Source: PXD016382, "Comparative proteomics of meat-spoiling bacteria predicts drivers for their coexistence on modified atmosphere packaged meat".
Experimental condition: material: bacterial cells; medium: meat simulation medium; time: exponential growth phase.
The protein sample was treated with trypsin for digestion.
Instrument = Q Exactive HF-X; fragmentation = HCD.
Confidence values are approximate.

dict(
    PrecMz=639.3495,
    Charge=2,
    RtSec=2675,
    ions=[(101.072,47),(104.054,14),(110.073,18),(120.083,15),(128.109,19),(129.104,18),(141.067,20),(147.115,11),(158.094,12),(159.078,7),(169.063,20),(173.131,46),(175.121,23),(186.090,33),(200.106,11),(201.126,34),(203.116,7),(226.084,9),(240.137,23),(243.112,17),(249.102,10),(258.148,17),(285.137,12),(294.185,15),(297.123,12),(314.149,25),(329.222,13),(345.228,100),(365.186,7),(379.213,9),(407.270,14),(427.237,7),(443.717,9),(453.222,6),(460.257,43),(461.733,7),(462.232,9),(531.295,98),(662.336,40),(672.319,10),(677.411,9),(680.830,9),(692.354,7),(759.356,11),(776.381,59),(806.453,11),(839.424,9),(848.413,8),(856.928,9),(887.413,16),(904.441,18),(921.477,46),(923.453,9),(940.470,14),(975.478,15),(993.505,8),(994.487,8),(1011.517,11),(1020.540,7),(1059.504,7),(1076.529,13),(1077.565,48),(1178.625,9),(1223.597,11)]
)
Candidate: VTGVDENGVIFK [high, 99%]
Modified residues: none | Theoretical neutral mass: 1276.6663 Da | Share of listed intensity explained: 26% | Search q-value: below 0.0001 | Order taken from the database: N7-V9
What each peak is:
- imm(F), 120.083
- y1-H2O, 129.104
- y1, 147.115
- a2, 173.131
- b2, 201.126
- b3-H2O, 240.137
- b3, 258.148
- y2, 294.185
- y3, 407.270
- y6, 677.411
- y7, 806.453
- y8, 921.477
- y9, 1020.540
- y10, 1077.565
- y11, 1178.625
Likely also present: ANQLQHFTAQNMADGLR, charge 3, m/z 638.99; its peaks: y1 175.121, b2 186.090, b3 314.149, y3 345.228, b4 427.237, y4 460.257, y5 531.295, y6 662.336, b6 692.354, y7 776.381, b7 839.424, y8 904.441, b8 940.470, y9 975.478, b9 1011.517, y10 1076.529, y11 1223.597